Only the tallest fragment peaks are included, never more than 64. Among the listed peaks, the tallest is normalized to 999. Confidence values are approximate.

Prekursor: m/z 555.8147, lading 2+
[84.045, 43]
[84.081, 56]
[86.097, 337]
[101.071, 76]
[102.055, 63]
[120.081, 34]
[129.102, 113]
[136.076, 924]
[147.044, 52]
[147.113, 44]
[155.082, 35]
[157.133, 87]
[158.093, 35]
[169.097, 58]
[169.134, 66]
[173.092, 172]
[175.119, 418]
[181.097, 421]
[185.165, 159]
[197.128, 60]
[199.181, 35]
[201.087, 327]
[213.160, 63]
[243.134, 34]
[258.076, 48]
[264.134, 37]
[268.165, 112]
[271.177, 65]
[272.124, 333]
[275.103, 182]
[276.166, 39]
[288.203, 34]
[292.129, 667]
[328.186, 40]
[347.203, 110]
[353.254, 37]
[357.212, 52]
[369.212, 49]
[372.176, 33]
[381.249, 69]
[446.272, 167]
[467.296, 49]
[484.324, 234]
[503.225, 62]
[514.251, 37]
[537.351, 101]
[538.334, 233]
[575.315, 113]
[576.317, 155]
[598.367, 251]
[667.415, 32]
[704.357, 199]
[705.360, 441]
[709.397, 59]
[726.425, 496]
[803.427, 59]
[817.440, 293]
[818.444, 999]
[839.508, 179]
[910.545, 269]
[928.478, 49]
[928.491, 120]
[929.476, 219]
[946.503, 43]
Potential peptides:
  AEAIQNPVIR: firm
Mods: none
Molecular formula: C48H83N15O15
Mass error: -4.0 ppm
Backbone bonds with an ion: 7 of 9
Measured neutral mass: 1109.615 Da
Termini: one end was not made by the enzyme
Fragment ions:
E-H2O immonium: 84.045
L/I immonium: 86.097
Q immonium: 101.071
E immonium: 102.055
y1-NH3: 158.093
a2: 173.092
y1: 175.119
b2: 201.087
y2-NH3: 271.177
b3: 272.124
y2: 288.203
y4-NH3: 467.296
y4: 484.324
y5: 598.367
y6-NH3: 709.397
y6: 726.425
y7: 839.508
y8: 910.545

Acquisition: Material from Candidatus Nitrosocaldus cavascurensis was analysed. Recorded for this sample: material: cell membrane fraction; medium: freshwater medium with 1 mM ammonium chloride and 1 mM pyruvate; setting: bioreactor batch culture at 68 °C, pH 7.0; extract: n-dodecyl-beta-D-maltoside solubilized membrane proteins, blue-native PAGE gel bands. The proteins underwent trypsin digestion. Instrument = Q Exactive HF. Charge deconvolution was applied to those fragments whose charge was readable.